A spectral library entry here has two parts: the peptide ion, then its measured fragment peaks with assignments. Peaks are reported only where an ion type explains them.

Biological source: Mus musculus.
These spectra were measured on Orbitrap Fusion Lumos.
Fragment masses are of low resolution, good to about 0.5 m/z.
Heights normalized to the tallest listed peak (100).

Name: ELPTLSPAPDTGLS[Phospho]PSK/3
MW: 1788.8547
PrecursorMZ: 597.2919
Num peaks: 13
147.10 57 y1
215.16 100 a2
243.14 52 b2
405.35 39 b8++
423.22 29 b4-H2O
491.24 33 y9++
498.19 39 y4
554.20 33 b5
570.36 49 y6-H3PO4
641.50 70 b6
671.43 52 y7-H3PO4
769.40 32 y7
981.42 31 y9
Reliability: 0.95

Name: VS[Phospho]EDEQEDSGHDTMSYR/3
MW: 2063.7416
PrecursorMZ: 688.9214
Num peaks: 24
136.06 100 imm(Y)
175.13 37 y1
239.08 19 a2
267.03 17 b2
298.22 18 b3-H3PO4
338.15 24 y2
368.21 16 a3
425.22 18 y3
527.37 30 y9++
649.39 17 y11++
657.34 40 y5
658.29 18 y5 isotope
670.26 40 b6-H3PO4
772.36 29 y6
773.31 16 y6 isotope
909.41 53 y7
910.39 17 y7 isotope
966.47 19 y8
1053.53 25 y9
1054.50 15 y9 isotope
1138.42 22 b10-H2O
1168.55 23 y10
1169.55 18 y10 isotope
1297.55 16 y11
Reliability: 0.95

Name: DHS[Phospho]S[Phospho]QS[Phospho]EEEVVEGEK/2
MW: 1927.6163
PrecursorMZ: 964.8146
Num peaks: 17
129.15 53 y1-H2O
147.06 45 y1
225.19 25 a2
235.08 20 b2-H2O
253.13 100 b2
276.07 21 y2
322.17 34 b3-H3PO4
333.19 65 y3
402.13 21 b3-H2O
420.19 34 b3
444.24 35 y4-H2O
462.36 65 y4
561.38 49 y5
587.18 21 b4
617.26 22 b5-H3PO4
687.21 20 a5
1047.49 20 y9
Reliability: 0.99

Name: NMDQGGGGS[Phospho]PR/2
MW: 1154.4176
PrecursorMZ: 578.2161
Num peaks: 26
175.09 16 y1
218.14 56 a2
229.12 25 b2-NH3
246.08 33 b2
272.17 100 y2
341.20 54 y3-H3PO4
361.19 15 b3
398.15 12 y4-H3PO4 or y8++
421.15 7 y3-H2O
455.25 20 y5-H3PO4
512.26 28 y6-H3PO4
513.21 9 y6-H3PO4 isotope
528.95 71 parent-H3PO4++
553.21 10 y5
569.33 72 parent-H2O++
610.21 9 y6
667.23 20 y7
668.18 7 y7 isotope
697.37 27 y8-H3PO4
698.43 14 y8-H3PO4 isotope
777.34 6 y8-H2O
778.31 15 y8-NH3
795.37 7 y8
812.38 44 y9-H3PO4
813.37 23 y9-H3PO4 isotope
910.40 10 y9
Reliability: 0.99